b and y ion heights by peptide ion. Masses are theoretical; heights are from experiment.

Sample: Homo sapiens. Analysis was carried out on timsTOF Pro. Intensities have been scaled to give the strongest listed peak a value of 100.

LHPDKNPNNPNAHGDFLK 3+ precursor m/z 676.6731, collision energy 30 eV
251.150 = 48 "b2", 260.197 = 100 "y2", 407.265 = 47 "y3"
451.230 = 43 "y8(2+)", 499.756 = 55 "y9(2+)", 579.314 = 22 "y5"
591.325 = 62 "b5", 621.305 = 51 "b11(2+)", 705.368 = 23 "b6"
716.373 = 10 "y6", 783.395 = 40 "y14(2+)", 787.410 = 28 "y7"
884.911 = 73 "b16(2+)", 889.434 = 88 "y16(2+)", 998.505 = 14 "y9"

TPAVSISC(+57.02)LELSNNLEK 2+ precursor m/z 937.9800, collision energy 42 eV
270.145 = 40 "b3", 369.213 = 57 "b4", 456.245 = 33 "b5"
617.325 = 48 "y5", 656.361 = 100 "b7", 704.357 = 60 "y6"
817.441 = 100 "y7", 929.476 = 81 "b9", 1059.568 = 38 "y9"

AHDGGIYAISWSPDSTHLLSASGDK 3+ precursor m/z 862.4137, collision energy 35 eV
209.103 = 52 "b2", 262.140 = 81 "y2", 324.130 = 100 "b3"
381.152 = 23 "b4", 393.182 = 72 "b8(2+)", 406.193 = 89 "y4"
438.173 = 45 "b5", 449.725 = 40 "b9(2+)", 464.248 = 95 "y9(2+)"
477.230 = 37 "y5", 493.241 = 52 "b10(2+)", 551.257 = 58 "b6"
558.288 = 66 "y11(2+)", 564.262 = 52 "y6", 629.796 = 49 "b12(2+)"
664.328 = 85 "y13(2+)", 677.346 = 58 "y7", 707.844 = 63 "y14(2+)"
714.321 = 39 "b7", 785.358 = 49 "b8", 790.430 = 9 "y8"
800.884 = 55 "y15(2+)", 844.400 = 24 "y16(2+)", 898.405 = 17 "b17(2+)"
898.442 = 69 "b9", 900.942 = 46 "y17(2+)", 927.489 = 50 "y9"
936.460 = 46 "y18(2+)", 954.947 = 41 "b18(2+)", 985.474 = 32 "b10"
1011.489 = 24 "b19(2+)", 1017.992 = 20 "y19(2+)", 1074.534 = 35 "y20(2+)"
1115.569 = 34 "y11", 1131.556 = 36 "y22(2+)", 1134.040 = 33 "b22(2+)"
1171.553 = 19 "b11", 1189.069 = 48 "y23(2+)", 1220.064 = 18 "b24(2+)"
1258.585 = 38 "b12", 1327.649 = 38 "y13", 1414.681 = 36 "y14"

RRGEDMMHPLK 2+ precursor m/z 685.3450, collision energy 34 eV
260.197 = 95 "y2", 357.250 = 100 "y3", 494.309 = 78 "y4"
499.274 = 36 "b4", 614.300 = 76 "b5", 756.390 = 59 "y6"
876.381 = 97 "b7", 1213.582 = 38 "y10"

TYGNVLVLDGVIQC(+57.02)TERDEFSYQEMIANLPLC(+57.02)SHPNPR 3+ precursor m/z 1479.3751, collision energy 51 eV
272.172 = 75 "y2", 483.267 = 80 "y4", 867.389 = 100 "y7"
874.932 = 45 "y15(2+)", 975.515 = 82 "b9", 1020.493 = 71 "y17(2+)"
1077.526 = 90 "y9", 1244.688 = 88 "b12", 1337.629 = 41 "y22(2+)"
1375.690 = 22 "y12", 1474.676 = 41 "b25(2+)", 1680.300 = 25 "b29(2+)"

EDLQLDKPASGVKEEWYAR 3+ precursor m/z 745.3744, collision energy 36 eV
245.077 = 35 "b2", 358.161 = 67 "b3", 409.219 = 52 "y3"
486.219 = 49 "b4", 491.243 = 42 "y7(2+)", 540.777 = 25 "y8(2+)"
569.288 = 32 "y9(2+)", 595.299 = 52 "y4", 599.304 = 39 "b5"
612.804 = 99 "y10(2+)", 648.323 = 79 "y11(2+)", 696.849 = 100 "y12(2+)"
714.330 = 43 "b6", 724.341 = 14 "y5", 755.891 = 45 "b14(2+)"
760.896 = 73 "y13(2+)", 818.410 = 18 "y14(2+)", 820.412 = 88 "b15(2+)"
842.425 = 24 "b7", 853.384 = 52 "y6", 874.952 = 39 "y15(2+)"
938.981 = 75 "y16(2+)", 939.478 = 56 "b8", 981.479 = 69 "y7"
995.523 = 60 "y17(2+)", 1053.037 = 46 "y18(2+)", 1097.547 = 25 "b10"
1137.569 = 25 "y9"

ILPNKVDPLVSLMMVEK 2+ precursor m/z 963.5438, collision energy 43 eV
276.155 = 90 "y2", 375.224 = 100 "y3", 506.264 = 88 "y4"
566.366 = 75 "b5", 637.305 = 45 "y5", 665.434 = 73 "b6"
750.389 = 45 "y6", 780.461 = 100 "b7", 837.421 = 96 "y7"
936.489 = 20 "y8", 1089.667 = 71 "b10", 1146.626 = 53 "y10"
1176.699 = 24 "b11", 1261.653 = 78 "y11", 1551.864 = 49 "b14"

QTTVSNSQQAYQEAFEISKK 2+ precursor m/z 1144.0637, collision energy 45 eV
362.240 = 65 "y3", 475.324 = 46 "y4", 517.262 = 100 "b5"
604.366 = 32 "y5", 631.305 = 32 "b6", 718.337 = 39 "b7"
751.435 = 30 "y6", 822.472 = 51 "y7", 951.515 = 14 "y8"
1045.491 = 25 "b10", 1242.636 = 13 "y10", 1313.674 = 28 "y11"
1336.613 = 65 "b12", 1441.732 = 59 "y12", 1536.693 = 56 "b14"

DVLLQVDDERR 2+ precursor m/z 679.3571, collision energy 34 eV
215.103 = 30 "b2", 328.187 = 75 "b3", 331.220 = 58 "y2"
441.271 = 65 "b4", 460.263 = 100 "y3", 569.329 = 6 "b5"
575.290 = 99 "y4", 668.398 = 30 "b6", 690.317 = 51 "y5"
783.425 = 4 "b7", 789.385 = 21 "y6", 898.452 = 9 "b8"
917.444 = 30 "y7", 1030.528 = 17 "y8", 1143.612 = 4 "y9"
1183.595 = 12 "b10"

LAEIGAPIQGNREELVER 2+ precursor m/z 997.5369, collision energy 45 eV
427.255 = 52 "b4", 484.277 = 64 "b5", 555.314 = 36 "b6"
645.357 = 48 "y5", 652.366 = 100 "b7", 1101.565 = 16 "y9"
1478.760 = 90 "b14"

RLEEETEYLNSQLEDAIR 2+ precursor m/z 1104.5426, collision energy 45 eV
288.203 = 72 "y2", 359.240 = 41 "y3", 474.267 = 43 "y4"
528.278 = 69 "b4", 657.320 = 53 "b5", 887.411 = 88 "b7"
1045.527 = 100 "y9"